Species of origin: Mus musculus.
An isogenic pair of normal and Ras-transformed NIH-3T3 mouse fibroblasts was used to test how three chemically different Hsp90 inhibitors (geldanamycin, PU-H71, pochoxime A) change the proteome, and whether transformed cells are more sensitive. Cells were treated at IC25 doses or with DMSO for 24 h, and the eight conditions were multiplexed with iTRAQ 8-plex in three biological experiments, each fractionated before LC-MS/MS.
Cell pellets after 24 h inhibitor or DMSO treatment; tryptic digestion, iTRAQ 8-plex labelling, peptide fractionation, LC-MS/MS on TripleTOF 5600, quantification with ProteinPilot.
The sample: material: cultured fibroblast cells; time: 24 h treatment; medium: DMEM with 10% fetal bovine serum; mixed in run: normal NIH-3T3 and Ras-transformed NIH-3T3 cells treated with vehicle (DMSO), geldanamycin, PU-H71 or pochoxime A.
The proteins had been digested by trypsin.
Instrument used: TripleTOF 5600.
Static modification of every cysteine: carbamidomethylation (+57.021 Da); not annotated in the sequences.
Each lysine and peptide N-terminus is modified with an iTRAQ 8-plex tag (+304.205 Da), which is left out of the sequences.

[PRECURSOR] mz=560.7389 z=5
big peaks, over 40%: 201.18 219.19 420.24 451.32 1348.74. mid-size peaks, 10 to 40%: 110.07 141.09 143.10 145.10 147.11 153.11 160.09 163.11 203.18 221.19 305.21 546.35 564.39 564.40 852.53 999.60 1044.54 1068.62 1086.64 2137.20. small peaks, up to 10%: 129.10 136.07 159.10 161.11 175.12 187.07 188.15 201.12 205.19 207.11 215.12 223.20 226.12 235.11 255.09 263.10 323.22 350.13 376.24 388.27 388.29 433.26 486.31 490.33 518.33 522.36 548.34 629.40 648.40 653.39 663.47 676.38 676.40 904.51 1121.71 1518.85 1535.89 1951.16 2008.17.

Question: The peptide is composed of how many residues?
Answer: It has 14 residues.

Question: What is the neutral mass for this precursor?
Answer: The value is 2798.658 Da, the product of (m/z − 1.00728) and 5.

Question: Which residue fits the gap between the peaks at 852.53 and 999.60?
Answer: The gap is 147.07, which matches phenylalanine (F), residue mass 147.07.

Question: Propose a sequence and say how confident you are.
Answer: DKFSFDLGKGEVIK
Probability correct: 0.99

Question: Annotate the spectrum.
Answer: 350.13 = internal SFD | 420.24 = b1+ | 451.32 = y1+ | 564.40 = y2+ | 663.47 = y3+ | 852.53 = b2+ | 999.60 = b3+ | 1068.62 = b4-H2O+ | 1086.64 = b4+ | 1348.74 = b6+ | 1518.85 = b8+ | 1951.16 = b9+ | 2008.17 = b10+ | 2137.20 = b11+

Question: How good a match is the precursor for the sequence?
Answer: The error is -1.3 ppm relative to the theoretical m/z of 560.7396.

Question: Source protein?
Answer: Peptidyl-prolyl cis-trans isomerase FKBP4 (Fkbp4, P30416), residues 75 to 88.

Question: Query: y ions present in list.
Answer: y1, y2 and y3.

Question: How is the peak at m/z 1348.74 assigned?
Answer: The peak at m/z 1348.74 is assigned to b6+, which represents the first 6 residues (DKFSFD), charge 1+.